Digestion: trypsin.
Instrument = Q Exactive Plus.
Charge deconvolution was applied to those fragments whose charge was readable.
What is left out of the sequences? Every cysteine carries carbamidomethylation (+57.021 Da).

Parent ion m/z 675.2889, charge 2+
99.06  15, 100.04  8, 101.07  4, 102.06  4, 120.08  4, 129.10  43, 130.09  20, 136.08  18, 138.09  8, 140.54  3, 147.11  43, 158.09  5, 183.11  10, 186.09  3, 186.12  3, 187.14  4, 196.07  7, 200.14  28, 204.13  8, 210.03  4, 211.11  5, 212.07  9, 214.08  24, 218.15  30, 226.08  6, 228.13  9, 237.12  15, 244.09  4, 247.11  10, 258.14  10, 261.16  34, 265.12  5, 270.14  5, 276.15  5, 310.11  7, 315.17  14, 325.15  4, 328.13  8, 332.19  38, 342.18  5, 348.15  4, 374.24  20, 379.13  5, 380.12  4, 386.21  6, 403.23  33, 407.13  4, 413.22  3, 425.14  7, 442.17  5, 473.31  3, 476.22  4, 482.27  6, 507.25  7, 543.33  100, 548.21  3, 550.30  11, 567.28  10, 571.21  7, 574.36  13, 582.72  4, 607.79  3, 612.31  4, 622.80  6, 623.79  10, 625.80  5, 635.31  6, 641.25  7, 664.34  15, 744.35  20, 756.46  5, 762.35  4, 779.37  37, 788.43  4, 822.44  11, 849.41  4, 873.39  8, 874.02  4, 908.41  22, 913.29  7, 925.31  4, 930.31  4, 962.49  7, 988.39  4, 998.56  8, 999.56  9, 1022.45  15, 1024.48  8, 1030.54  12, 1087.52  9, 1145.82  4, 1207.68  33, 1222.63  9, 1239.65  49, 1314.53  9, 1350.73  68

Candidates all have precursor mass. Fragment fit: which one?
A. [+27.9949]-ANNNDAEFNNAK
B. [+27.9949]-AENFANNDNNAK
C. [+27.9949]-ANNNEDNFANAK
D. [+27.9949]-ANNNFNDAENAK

Result: C, [+27.9949]-ANNNEDNFANAK.

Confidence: 90%
What each peak is:
  100.04 b1
  102.06 E immonium
  120.08 F immonium
  129.10 y1-H2O
  130.09 y1-NH3
  147.11 y1
  186.09 a2
  196.07 b2-H2O
  200.14 y2-H2O
  214.08 b2
  218.15 y2
  310.11 b3-H2O
  315.17 y3-NH3
  328.13 b3
  332.19 y3
  386.21 y4-NH3
  403.23 y4
  425.14 b4-NH3
  442.17 b4
  550.30 y5
  571.21 b5
  664.34 y6
  762.35 y7-NH3
  779.37 y7
  908.41 y8
  1022.45 y9